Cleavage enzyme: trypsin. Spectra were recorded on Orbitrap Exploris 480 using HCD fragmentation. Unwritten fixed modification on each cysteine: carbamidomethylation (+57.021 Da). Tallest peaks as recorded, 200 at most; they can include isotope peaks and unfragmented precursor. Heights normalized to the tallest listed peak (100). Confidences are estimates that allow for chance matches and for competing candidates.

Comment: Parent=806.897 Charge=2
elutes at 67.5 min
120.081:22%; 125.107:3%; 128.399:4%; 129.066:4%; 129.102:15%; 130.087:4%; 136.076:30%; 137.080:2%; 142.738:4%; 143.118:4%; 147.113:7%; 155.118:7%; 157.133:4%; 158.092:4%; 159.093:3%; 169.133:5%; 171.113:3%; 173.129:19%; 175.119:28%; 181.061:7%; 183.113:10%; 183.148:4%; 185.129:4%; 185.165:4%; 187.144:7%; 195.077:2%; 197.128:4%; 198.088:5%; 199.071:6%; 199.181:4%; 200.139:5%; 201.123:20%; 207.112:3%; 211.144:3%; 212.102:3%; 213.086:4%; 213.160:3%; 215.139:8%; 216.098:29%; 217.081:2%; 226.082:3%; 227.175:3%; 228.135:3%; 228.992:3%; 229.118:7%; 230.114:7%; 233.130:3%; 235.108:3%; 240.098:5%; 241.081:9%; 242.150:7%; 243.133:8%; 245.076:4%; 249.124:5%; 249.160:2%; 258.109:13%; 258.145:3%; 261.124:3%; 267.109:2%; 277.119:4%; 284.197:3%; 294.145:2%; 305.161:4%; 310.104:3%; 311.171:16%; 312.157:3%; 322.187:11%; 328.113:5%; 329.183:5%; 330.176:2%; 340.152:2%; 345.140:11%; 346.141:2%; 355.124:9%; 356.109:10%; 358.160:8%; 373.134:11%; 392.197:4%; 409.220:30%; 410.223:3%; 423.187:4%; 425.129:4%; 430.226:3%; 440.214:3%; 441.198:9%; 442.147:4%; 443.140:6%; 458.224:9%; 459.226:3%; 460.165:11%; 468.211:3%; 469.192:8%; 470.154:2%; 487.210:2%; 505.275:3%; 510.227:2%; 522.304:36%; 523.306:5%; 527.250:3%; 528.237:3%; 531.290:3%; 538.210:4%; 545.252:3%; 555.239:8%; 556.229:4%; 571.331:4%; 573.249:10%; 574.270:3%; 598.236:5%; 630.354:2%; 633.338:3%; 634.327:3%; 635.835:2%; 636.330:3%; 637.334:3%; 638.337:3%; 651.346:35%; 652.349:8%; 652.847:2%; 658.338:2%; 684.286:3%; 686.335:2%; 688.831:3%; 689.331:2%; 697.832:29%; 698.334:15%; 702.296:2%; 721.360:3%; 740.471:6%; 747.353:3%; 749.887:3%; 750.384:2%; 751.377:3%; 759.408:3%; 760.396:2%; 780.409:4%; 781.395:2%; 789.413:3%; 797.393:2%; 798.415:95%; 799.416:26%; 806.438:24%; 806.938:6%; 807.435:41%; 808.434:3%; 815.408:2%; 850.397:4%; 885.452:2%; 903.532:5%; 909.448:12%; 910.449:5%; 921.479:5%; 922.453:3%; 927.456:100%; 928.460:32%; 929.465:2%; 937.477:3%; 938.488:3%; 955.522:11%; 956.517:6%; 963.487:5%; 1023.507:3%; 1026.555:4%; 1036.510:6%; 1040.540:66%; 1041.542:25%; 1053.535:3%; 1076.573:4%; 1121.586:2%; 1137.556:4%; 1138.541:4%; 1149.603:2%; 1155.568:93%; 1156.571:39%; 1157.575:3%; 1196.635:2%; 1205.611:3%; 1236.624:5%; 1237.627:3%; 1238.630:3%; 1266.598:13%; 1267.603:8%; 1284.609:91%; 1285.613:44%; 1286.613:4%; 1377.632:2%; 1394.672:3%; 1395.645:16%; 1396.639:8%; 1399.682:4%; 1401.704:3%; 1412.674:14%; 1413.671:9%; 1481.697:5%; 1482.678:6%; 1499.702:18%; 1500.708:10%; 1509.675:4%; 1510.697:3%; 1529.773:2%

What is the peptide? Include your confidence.
LSQEDLEFELSFR 0.99

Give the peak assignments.
| m/z | ion |
|---|---|
| 120.08 | immonium F |
| 158.09 | y1-NH3 |
| 173.13 | a2 |
| 175.12 | y1 |
| 183.11 | b2-H2O |
| 198.09 | int SQ-H2O |
| 201.12 | b2 |
| 207.11 | int SF-CO |
| 215.14 | int LE-CO |
| 216.10 | int SQ |
| 217.08 | int ED-CO |
| 229.12 | int DL |
| 230.11 | int QE-CO |
| 235.11 | int SF |
| 240.10 | int QE-H2O |
| 243.13 | int LE |
| 245.08 | int ED |
| 249.12 | int EF-CO |
| 258.11 | int QE |
| 277.12 | int EF |
| 305.16 | y2-NH3 |
| 311.17 | b3-H2O |
| 312.16 | b3-NH3 |
| 322.19 | y2 |
| 329.18 | b3 |
| 340.15 | int EDL-H2O |
| 345.14 | int SQE |
| 346.14 | int SQE iso1 |
| 355.12 | int QED-H2O |
| 358.16 | int EDL |
| 373.13 | int QED |
| 392.20 | y3-NH3 |
| 409.22 | y3 |
| 410.22 | y3 iso1 |
| 430.23 | a4 |
| 440.21 | b4-H2O |
| 441.20 | b4-NH3 |
| 458.22 | b4 |
| 459.23 | b4 iso1 |
| 460.17 | int SQED |
| 505.28 | y4-NH3 |
| 522.30 | y4 |
| 523.31 | y4 iso1 |
| 555.24 | b5-H2O |
| 556.23 | b5-NH3 |
| 573.25 | b5 |
| 633.34 | y5-H2O |
| 651.35 | y5 |
| 652.35 | y5 iso1 |
| 658.34 | a6 |
| 686.34 | b6 |
| 697.83 | y11-H2O²⁺ |
| 698.33 | y11-H2O²⁺ iso1 |
| 780.41 | y6-H2O |
| 781.40 | y6-NH3 |
| 798.42 | y6 |
| 799.42 | y6 iso1 |
| 909.45 | y7-H2O |
| 910.45 | y7-H2O iso1 |
| 927.46 | y7 |
| 928.46 | y7 iso1 |
| 929.47 | y7 iso2 |
| 1023.51 | y8-NH3 |
| 1040.54 | y8 |
| 1041.54 | y8 iso1 |
| 1137.56 | y9-H2O |
| 1138.54 | y9-NH3 |
| 1155.57 | y9 |
| 1156.57 | y9 iso1 |
| 1157.58 | y9 iso2 |
| 1266.60 | y10-H2O |
| 1267.60 | y10-H2O iso1 |
| 1284.61 | y10 |
| 1285.61 | y10 iso1 |
| 1286.61 | y10 iso2 |
| 1395.65 | y11-NH3 |
| 1396.64 | y11-NH3 iso1 |
| 1412.67 | y11 |
| 1413.67 | y11 iso1 |
| 1481.70 | y12-H2O |
| 1482.68 | y12-NH3 |
| 1499.70 | y12 |
| 1500.71 | y12 iso1 |

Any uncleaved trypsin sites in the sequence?
No missed sites.

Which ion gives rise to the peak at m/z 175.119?
m/z 175.119, ion y1, the last residue (R), charge 1+.